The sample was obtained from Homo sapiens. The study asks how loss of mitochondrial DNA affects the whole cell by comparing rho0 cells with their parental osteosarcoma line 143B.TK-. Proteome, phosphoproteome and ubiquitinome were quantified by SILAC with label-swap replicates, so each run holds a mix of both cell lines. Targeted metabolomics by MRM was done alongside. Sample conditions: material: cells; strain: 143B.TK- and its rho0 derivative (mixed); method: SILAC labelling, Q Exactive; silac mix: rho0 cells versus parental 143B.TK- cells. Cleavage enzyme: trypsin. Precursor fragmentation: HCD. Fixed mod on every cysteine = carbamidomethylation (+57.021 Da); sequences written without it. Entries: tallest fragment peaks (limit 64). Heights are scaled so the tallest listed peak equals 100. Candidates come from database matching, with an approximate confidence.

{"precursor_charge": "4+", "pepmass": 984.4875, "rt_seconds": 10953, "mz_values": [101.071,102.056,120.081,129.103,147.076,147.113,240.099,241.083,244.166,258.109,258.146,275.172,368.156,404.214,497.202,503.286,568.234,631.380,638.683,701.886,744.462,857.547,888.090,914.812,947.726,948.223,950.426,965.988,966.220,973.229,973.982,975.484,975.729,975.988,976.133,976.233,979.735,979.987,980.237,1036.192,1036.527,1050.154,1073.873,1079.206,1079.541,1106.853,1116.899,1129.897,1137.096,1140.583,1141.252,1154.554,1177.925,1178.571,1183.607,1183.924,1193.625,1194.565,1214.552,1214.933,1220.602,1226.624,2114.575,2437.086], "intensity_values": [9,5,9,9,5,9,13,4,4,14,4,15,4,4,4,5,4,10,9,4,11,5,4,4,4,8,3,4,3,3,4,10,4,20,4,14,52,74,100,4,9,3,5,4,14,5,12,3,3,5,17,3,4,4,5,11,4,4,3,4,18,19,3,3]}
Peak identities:
101.071  Imm-Q
102.056  a1
129.103  y1-18
147.113  y1
240.099  b2-18
241.083  b2-17
258.109  b2
258.146  y2-17
275.172  y2
368.156  b3-18
404.214  y3
497.202  b4-18
503.286  y4
568.234  b5-18
631.380  y5
701.886  y12^2
744.462  y6
857.547  y7
888.090  b22^3
914.812  y23^3
979.987  precursor-18^4
980.237  precursor-17^4
1036.527  y26^3
1079.541  y27^3
1177.925  b30^3
1183.924  y30^3
1193.625  y20^2
1226.624  y31^3
Peptide call: EQQEAIEHIDEVQNEIDRLNEQ[Deamidated]ASEEILKVEQK [unlikely] or EQQEAIEHIDEVQN[Deamidated]EIDRLNEQASEEILKVEQK [unlikely] or EQQEAIEHIDEVQNEIDRLN[Deamidated]EQASEEILKVEQK [unlikely] or EQQEAIEHIDEVQNEIDRLNEQASEEILKVEQK at M+1 [unlikely]
Source protein: Protein SET (SET, Q01105); Residues: 40-72; Protein's organism: Homo sapiens